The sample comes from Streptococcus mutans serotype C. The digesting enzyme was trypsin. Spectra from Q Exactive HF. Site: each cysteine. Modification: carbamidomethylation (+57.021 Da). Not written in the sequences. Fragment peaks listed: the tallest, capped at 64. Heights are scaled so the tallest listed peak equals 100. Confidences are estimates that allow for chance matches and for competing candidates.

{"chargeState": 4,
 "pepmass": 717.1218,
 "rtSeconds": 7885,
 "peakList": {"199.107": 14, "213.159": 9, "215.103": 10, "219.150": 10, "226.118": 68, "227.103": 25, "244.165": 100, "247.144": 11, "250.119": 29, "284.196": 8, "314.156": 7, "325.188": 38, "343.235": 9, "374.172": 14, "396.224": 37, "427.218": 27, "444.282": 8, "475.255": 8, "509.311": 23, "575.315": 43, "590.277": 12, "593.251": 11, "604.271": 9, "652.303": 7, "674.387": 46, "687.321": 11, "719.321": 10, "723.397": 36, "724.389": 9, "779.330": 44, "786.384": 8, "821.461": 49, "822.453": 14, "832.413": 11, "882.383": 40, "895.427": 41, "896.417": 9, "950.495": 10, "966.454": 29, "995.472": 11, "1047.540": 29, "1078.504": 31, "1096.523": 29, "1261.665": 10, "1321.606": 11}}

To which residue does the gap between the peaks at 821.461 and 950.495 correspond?
The difference is 129.034, which corresponds to glutamate (E), residue mass 129.043.

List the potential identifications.
YPLTDYELTPQVAIVDPEFVMTVPK
Confidence: almost certain

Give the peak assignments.
244.17 -> y2, 343.24 -> y3, 444.28 -> y4, 575.32 -> y5, 674.39 -> y6, 821.46 -> y7, 950.50 -> y8, 1047.54 -> y9, 1261.67 -> y11, 723.40 -> y13++, 475.26 -> b4, 590.28 -> b5, 882.38 -> b7, 995.47 -> b8, 1096.52 -> b9, 1321.61 -> b11, 1078.50 -> b9-H2O, 199.11 -> int(TP), 213.16 -> int(IV), 215.10 -> int(VD), 219.15 -> int(FV-CO), 226.12 -> int(PQ), 227.10 -> int(PE), 247.14 -> int(FV), 284.20 -> int(VAI), 325.19 -> int(PQV), 374.17 -> int(PEF), 396.22 -> int(PQVA), 427.22 -> int(PLTD), 509.31 -> int(PQVAI), 719.32 -> int(PLTDYE)

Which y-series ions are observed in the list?
y2, y3, y4, y5, y6, y7, y8, y9, y11 and y13.